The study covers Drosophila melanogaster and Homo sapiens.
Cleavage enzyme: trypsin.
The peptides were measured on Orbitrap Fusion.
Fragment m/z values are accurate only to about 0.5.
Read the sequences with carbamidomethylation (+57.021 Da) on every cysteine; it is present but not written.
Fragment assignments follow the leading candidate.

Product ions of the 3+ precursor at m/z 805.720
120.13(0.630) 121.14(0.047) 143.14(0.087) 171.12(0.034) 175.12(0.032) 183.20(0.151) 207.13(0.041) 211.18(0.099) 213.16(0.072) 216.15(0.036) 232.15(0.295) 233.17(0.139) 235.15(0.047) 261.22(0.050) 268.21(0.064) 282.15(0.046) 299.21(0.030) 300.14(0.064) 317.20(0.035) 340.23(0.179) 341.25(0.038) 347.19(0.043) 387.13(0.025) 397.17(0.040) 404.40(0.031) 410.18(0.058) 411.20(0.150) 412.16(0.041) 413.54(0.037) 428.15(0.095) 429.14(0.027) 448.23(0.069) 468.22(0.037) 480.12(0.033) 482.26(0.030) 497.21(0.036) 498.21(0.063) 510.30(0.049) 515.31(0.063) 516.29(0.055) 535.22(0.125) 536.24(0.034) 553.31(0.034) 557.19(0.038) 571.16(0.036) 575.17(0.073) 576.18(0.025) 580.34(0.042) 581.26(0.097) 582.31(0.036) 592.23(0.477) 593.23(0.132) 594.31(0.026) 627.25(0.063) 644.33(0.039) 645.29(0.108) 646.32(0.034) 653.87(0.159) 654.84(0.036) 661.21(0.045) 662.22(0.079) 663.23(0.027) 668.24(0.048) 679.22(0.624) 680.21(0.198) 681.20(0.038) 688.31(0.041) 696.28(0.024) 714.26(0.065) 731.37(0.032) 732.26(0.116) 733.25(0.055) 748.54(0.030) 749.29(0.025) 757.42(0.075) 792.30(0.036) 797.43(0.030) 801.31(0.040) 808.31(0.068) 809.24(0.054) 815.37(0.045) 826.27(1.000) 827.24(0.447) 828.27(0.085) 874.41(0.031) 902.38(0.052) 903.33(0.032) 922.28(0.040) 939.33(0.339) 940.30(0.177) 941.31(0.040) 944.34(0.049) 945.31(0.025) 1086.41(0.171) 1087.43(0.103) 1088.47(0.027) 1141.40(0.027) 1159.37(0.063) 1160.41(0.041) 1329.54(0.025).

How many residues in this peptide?
23 residues long.

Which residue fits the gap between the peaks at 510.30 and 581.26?
A gap of 70.96 fits alanine (A), residue mass 71.04.

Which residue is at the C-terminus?
R (arginine).

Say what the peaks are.
120.13 Imm-F, 143.14 a2, 171.12 b2, 175.12 y1, 232.15 y2, 340.23 y7^2, 347.19 y3, 448.23 y4, 510.30 b5, 535.22 y5, 536.24 y5+i, 575.17 y6-NH3, 576.18 y6-NH3+i, 581.26 b6, 582.31 b6+i, 592.23 y6, 593.23 y6+i, 661.21 y7-H2O, 662.22 y7-NH3, 663.23 y7-NH3+i, 668.24 b7, 679.22 y7, 680.21 y7+i, 757.42 y14^2, 808.31 y8-H2O, 815.37 b8, 826.27 y8, 827.24 y8+i, 902.38 b9, 939.33 y9, 940.30 y9+i, 1086.41 y10, 1087.43 y10+i, 1329.54 b13

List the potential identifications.
GIPIEASFSPDSQFIFSGSTDGR
Estimated confidence: 99%